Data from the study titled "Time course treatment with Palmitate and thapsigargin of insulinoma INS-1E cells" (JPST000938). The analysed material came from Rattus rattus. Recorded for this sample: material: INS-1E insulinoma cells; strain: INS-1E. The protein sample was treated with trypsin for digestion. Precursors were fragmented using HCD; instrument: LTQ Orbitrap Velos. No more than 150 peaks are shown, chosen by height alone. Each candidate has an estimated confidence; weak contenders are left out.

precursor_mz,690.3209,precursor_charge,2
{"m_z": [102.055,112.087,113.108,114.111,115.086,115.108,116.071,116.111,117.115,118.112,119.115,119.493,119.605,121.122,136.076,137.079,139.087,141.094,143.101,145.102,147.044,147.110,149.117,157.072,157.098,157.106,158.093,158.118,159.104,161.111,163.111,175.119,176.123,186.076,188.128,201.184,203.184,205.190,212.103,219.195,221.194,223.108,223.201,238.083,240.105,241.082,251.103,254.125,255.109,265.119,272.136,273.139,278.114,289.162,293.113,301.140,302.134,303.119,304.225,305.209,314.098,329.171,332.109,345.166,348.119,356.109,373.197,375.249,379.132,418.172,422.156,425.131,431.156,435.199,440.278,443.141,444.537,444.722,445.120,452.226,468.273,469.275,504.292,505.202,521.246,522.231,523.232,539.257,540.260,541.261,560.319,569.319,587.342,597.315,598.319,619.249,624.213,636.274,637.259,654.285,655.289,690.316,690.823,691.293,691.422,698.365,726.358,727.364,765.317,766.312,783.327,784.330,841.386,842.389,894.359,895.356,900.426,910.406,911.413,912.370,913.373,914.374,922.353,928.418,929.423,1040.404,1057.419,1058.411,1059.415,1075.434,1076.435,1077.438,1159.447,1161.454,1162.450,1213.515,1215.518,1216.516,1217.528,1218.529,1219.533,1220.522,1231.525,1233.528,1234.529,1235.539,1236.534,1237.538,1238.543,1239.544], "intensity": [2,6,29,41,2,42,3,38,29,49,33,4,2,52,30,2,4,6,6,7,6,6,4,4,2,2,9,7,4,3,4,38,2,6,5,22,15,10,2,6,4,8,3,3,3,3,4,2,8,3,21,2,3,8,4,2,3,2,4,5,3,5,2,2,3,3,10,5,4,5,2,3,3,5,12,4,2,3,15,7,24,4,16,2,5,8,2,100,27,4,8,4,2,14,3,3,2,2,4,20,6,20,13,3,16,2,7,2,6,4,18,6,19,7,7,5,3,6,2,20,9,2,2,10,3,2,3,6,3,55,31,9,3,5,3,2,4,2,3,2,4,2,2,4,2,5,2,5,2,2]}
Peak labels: 175.12 y1, 289.16 y2, 452.23 y3, 539.26 y4, 654.29 y5, 783.33 y6, 912.37 y7, 468.27 b1, 597.32 b2, 726.36 b3, 841.39 b4, 928.42 b5, 157.11 y1-H2O, 158.09 y1-NH3, 272.14 y2-NH3, 435.20 y3-NH3, 521.25 y4-H2O, 522.23 y4-NH3, 636.27 y5-H2O, 637.26 y5-NH3, 765.32 y6-H2O, 894.36 y7-H2O, 910.41 b5-H2O, 440.28 a1, 569.32 a2, 698.37 a3, 900.43 a5, 690.32 parent^2, 223.11 int SY-CO, 251.10 int SY, 278.11 int YN, 314.10 int EDS-H2O, 332.11 int EDS, 102.06 immonium E, 112.09 immonium R-NH3, 136.08 immonium Y, 305.21 cleaved tag, 113.11 tag reporter, 114.11 tag reporter, 115.11 tag reporter, 116.11 tag reporter, 117.12 tag reporter, 118.11 tag reporter, 119.12 tag reporter, 121.12 tag reporter, 137.08 immonium Y+i, 176.12 y1+i, 273.14 y2-NH3+i, 469.28 b1+i, 523.23 y4-NH3+i, 540.26 y4+i, 541.26 y4+2i, 598.32 b2+i, 655.29 y5+i, 690.82 parent^2+i, 727.36 b3+i, 766.31 y6-H2O+i, 784.33 y6+i, 842.39 b4+i, 895.36 y7-H2O+i, 911.41 b5-H2O+i, 913.37 y7+i, 914.37 y7+2i, 929.42 b5+i
Best candidate: [iTRAQ8plex]-YEEDSYNR
Probability correct: 0.99
Not ruled out: none close
Error: -2.6 ppm | Matched intensity: 65% | Backbone bonds with an ion: 7 of 7 | Precursor neutral mass: 1378.627 Da